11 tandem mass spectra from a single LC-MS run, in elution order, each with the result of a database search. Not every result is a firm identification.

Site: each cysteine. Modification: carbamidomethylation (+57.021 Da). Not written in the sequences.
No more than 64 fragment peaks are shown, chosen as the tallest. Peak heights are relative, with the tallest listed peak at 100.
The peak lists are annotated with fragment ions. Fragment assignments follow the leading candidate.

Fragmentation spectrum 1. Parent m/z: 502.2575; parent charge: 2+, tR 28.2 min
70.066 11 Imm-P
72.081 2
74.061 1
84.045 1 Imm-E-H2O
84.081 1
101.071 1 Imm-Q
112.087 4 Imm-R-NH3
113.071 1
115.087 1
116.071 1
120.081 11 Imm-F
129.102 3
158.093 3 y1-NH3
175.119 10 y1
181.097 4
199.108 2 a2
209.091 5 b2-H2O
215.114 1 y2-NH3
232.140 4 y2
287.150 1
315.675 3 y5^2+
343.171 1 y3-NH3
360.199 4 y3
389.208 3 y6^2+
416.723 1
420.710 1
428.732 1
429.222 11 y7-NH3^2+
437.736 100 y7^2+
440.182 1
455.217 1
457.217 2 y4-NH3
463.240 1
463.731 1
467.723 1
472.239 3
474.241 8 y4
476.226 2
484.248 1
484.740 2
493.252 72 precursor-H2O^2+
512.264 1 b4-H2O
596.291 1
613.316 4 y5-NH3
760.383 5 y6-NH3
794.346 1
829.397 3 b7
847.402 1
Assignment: EPFRNQGR
Estimated probability: 99%
Could also be: n/a
Chemical formula: C42H66N16O13 | Calculated mass: 1002.4995 Da

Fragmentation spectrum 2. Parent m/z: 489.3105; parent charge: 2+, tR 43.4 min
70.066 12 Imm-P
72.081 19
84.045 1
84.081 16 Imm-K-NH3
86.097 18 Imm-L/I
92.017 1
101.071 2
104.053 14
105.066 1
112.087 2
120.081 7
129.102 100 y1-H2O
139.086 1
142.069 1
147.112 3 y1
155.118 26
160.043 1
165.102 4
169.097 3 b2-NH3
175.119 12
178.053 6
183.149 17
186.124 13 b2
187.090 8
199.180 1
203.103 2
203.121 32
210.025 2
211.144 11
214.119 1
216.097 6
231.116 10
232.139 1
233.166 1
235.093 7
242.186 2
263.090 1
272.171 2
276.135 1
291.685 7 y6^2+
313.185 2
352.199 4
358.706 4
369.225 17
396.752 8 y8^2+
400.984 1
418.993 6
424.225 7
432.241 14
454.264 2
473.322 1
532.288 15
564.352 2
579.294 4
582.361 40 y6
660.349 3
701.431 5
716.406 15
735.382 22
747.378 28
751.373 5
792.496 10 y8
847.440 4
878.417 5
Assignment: GKPLPPGIAK
Estimated probability: 30%
Could also be: n/a

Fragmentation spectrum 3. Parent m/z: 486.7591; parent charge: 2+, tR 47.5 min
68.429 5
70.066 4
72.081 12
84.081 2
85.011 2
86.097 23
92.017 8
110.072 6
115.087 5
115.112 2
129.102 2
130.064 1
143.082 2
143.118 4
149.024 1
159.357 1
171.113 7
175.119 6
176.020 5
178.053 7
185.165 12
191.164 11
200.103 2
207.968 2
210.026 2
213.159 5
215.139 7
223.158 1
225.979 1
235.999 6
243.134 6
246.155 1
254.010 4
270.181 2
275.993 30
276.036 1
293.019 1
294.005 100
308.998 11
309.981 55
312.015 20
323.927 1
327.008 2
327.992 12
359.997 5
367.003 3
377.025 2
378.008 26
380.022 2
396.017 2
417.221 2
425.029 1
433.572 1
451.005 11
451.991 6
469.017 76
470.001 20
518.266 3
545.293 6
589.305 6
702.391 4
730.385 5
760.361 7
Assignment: unidentified

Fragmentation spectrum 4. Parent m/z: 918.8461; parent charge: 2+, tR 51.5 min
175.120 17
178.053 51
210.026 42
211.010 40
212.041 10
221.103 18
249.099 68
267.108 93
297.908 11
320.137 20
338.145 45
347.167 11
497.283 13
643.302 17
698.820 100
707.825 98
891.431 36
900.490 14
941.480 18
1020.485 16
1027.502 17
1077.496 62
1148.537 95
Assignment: unknown

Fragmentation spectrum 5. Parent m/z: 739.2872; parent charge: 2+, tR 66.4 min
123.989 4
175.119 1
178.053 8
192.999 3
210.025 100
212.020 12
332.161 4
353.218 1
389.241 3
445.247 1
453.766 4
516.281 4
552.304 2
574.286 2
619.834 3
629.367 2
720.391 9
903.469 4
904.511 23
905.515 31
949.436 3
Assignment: unassigned

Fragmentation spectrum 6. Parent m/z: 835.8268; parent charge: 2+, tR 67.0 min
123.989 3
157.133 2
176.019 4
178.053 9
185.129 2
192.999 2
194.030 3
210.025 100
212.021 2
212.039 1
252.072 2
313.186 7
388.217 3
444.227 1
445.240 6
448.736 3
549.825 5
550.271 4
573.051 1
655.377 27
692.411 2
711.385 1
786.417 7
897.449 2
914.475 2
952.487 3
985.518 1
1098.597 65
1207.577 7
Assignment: no confident match

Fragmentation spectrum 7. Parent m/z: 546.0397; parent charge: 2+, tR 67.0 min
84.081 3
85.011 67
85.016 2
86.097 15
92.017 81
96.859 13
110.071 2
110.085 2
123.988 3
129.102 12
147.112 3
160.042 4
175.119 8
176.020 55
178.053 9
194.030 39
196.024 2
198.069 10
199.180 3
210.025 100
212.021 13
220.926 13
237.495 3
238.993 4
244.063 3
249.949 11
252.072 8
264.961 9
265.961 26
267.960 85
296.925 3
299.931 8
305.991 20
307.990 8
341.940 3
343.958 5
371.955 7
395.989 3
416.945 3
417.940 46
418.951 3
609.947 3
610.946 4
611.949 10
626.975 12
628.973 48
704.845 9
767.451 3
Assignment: unknown

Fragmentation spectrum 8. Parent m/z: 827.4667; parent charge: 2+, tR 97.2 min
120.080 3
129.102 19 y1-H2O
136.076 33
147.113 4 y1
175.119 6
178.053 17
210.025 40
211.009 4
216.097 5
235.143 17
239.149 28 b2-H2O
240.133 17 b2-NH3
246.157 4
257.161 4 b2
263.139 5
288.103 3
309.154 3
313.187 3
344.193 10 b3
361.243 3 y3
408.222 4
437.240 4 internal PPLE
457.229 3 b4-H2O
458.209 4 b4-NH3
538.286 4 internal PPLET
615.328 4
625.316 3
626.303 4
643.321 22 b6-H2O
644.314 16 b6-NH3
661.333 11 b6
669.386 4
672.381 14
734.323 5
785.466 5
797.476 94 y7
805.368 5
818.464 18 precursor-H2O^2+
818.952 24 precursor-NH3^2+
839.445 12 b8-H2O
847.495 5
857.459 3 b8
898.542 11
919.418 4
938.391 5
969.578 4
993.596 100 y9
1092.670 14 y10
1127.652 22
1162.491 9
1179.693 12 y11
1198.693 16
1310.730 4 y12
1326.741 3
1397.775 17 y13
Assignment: QKSMSVPVPPLETLK
Estimated probability: 99%
Could also be: n/a
Chemical formula: C74H128N18O22S | Calculated mass: 1652.9171 Da

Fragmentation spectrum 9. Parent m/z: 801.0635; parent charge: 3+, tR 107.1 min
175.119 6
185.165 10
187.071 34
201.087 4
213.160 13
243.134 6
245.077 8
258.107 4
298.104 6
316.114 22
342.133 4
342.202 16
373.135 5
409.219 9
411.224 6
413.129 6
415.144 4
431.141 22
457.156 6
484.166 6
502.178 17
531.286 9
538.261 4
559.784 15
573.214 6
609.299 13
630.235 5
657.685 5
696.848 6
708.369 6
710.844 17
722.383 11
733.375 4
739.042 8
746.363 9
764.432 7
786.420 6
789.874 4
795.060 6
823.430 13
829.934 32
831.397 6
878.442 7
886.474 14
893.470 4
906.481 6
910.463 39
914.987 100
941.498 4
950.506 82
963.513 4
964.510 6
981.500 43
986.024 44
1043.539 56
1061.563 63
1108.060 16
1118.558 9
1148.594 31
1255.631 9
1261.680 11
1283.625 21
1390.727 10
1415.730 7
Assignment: no peptide assigned

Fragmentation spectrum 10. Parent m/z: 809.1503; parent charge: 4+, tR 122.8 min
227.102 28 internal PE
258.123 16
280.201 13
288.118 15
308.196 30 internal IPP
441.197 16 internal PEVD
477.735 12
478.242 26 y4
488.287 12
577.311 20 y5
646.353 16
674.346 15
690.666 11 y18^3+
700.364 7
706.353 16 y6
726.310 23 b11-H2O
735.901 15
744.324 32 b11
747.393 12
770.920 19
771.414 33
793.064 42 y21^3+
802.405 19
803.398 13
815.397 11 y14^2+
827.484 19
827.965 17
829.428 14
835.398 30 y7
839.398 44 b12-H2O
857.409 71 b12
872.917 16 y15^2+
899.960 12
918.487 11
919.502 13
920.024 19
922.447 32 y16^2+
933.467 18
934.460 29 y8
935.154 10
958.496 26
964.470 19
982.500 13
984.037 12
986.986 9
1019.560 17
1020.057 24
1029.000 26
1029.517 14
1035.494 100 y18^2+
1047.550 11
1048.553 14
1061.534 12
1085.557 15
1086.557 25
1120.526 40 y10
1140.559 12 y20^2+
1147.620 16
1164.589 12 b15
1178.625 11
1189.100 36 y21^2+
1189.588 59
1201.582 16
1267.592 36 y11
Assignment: SGGAGATGGAGIPPIPEVDFSKFGEVEEVAMTR
Estimated probability: 90%
Could also be: n/a
Chemical formula: C141H221N37O48S | Calculated mass: 3232.5710 Da

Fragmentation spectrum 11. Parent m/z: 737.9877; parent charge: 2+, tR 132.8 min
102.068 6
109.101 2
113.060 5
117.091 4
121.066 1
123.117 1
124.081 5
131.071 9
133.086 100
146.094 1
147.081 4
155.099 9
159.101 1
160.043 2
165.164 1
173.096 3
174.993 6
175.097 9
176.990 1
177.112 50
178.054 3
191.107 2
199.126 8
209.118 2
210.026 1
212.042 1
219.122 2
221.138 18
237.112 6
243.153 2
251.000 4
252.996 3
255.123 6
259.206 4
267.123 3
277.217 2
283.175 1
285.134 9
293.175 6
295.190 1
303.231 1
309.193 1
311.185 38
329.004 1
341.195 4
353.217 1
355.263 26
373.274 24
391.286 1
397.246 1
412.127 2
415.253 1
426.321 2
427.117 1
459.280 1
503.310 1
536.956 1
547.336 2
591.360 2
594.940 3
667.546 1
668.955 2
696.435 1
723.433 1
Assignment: no reliable match

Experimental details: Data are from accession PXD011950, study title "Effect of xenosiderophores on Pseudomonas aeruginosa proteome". Species: Pseudomonas aeruginosa PAO1. The study asks how Pseudomonas aeruginosa changes its proteome when it senses siderophores made by other microbes (xenosiderophores). PAO1 was grown under iron starvation with or without different xenosiderophores, and cell lysates were analysed by shotgun proteomics in biological triplicates. Conditions of this sample: strain: PAO1; material: cell lysate; medium: iron-starvation medium. Enzyme: trypsin. The experiment used Q Exactive as its mass spectrometer.